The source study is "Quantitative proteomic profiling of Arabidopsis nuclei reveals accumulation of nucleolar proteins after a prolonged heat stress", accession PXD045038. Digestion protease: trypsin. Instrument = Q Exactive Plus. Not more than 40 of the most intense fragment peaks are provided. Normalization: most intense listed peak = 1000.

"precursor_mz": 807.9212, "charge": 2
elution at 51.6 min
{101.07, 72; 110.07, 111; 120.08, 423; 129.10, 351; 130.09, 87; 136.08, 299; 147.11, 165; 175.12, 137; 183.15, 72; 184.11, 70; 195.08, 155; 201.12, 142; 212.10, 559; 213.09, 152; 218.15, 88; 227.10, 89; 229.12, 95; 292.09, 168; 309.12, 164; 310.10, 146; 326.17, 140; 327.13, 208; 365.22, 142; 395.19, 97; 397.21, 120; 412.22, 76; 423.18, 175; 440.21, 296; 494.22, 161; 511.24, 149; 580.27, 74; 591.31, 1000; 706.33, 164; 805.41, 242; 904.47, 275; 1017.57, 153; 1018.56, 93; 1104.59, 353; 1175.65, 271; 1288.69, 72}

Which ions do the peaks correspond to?
y1 +K	147.11
y2 +A	218.15
y3 +F	365.22
y5 +PE	591.31
y6 +D	706.33
y7 +V	805.41
y8 +V	904.47
y9 +L	1017.57
y10 +S	1104.59
y11 +A	1175.65
b2 +NP	212.10
b3 +D	327.13
b4 +L	440.21
b5 +A	511.24
y1-H2O	129.10
y1-NH3	130.09
y2-NH3	201.12
b2-NH3	195.08
b3-H2O	309.12
b3-NH3	310.10
b4-NH3	423.18
b5-NH3	494.22
b6-H2O	580.27
a2	184.11
a4	412.22
internal-PD	213.09
internal-PE	227.10
internal-DL	229.12
internal-PDLA	397.21
immonium F	120.08

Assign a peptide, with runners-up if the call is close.
NPDLASLVVDPEFAK
Estimated confidence: 0.99